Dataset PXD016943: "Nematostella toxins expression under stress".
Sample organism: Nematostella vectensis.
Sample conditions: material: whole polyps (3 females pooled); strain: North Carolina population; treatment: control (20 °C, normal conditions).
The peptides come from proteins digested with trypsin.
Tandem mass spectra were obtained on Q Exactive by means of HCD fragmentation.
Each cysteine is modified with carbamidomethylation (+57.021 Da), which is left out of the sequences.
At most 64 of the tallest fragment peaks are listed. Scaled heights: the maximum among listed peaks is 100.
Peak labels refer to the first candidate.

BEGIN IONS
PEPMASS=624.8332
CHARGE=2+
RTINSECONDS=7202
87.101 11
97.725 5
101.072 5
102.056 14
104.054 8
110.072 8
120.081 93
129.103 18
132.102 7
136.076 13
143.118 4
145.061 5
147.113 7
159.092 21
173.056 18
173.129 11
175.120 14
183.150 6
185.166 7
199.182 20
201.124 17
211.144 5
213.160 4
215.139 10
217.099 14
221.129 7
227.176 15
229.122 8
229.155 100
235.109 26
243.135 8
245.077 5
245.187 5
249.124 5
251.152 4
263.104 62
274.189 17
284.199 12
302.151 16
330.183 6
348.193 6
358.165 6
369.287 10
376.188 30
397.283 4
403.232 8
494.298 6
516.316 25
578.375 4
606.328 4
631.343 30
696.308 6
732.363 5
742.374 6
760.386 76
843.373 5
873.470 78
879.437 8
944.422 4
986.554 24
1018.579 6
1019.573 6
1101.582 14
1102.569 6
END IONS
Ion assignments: 102.056 imm E, 120.081 imm F, 175.120 y1, 199.182 IL-CO internal, 215.139 LE-CO internal, 227.176 IL internal, 235.109 a2, 243.135 LE internal, 245.077 ED internal, 263.104 b2, 274.189 y2, 348.193 a3, 358.165 LED internal, 376.188 b3, 403.232 y3, 516.316 y4, 631.343 y5, 742.374 y6-H2O, 760.386 y6, 873.470 y7, 986.554 y8, 1101.582 y9
Candidate: FDILEDIEVR
Est. probability: 0.99
Could also be: none
Mods: none
Elemental formula: C56H89N13O19
Source protein: Thioredoxin domain-containing protein (NEMVEDRAFT_v1g89807, A7RQK5)
Residues: 249-258
Organism: Nematostella vectensis
Specificity: one end was not made by the enzyme
Order not fixed by the main ion series: none